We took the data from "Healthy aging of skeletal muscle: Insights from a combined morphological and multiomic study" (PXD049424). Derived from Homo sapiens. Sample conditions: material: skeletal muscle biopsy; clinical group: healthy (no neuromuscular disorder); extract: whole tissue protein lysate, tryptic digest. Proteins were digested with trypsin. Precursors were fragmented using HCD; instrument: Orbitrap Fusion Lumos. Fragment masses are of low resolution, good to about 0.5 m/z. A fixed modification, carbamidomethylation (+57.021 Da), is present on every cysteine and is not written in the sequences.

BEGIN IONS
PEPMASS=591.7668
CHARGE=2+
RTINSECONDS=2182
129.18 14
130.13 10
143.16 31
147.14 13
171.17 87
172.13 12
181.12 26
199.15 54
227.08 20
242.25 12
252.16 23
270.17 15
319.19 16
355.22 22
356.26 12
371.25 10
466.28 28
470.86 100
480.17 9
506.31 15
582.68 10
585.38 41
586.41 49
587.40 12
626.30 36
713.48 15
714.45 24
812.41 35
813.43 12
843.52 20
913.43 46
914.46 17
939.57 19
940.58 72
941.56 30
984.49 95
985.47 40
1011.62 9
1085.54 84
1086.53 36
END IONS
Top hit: PTATWCFGDK - 0.99
Elemental formula: C53H75N13O16S; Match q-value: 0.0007; Protein match: Titin (TTN, Q8WZ42); Position in protein: 14351-14360; Taxon: Homo sapiens; Order taken from the database: G8-D9
Matched peaks: 129.18 -> y1-18, 147.14 -> y1, 171.17 -> a2, 181.12 -> b2-18, 199.15 -> b2, 242.25 -> a3, 252.16 -> b3-18, 270.17 -> b3, 319.19 -> y3, 371.25 -> b4, 466.28 -> y4, 582.68 -> precursor-18^2, 626.30 -> y5, 812.41 -> y6, 813.43 -> y6 13C, 913.43 -> y7, 914.46 -> y7 13C, 984.49 -> y8, 985.47 -> y8 13C, 1085.54 -> y9, 1086.53 -> y9 13C